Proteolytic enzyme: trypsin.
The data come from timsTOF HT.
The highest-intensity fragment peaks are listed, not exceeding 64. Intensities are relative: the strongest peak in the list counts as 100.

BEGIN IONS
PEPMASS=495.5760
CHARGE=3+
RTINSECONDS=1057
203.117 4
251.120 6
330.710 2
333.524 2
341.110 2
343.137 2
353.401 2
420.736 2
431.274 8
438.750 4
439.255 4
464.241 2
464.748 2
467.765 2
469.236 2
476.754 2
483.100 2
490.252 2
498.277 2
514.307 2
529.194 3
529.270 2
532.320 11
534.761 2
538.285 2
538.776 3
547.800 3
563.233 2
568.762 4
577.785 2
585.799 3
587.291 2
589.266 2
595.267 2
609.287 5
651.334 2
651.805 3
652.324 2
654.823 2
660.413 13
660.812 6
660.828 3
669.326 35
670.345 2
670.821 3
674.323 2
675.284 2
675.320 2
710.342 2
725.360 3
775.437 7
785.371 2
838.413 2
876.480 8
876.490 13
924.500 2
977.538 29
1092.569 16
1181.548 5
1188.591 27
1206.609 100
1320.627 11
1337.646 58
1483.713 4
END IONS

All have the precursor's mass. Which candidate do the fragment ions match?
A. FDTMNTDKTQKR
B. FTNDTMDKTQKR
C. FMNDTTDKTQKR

C

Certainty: very high, 99%
Interpreted peaks: a2 at 251.120 | y5++ at 330.710 | y3 at 431.274 | y7++ at 438.750 | y7++ iso1 at 439.255 | y4-H2O at 514.307 | y4 at 532.320 | y5 at 660.413 | y11-NH3++ at 660.812 | y11++ at 669.326 | y6 at 775.437 | y7 at 876.490 | y8 at 977.538 | y9 at 1092.569 | y10-H2O at 1188.591 | y10 at 1206.609 | y11-NH3 at 1320.627 | y11 at 1337.646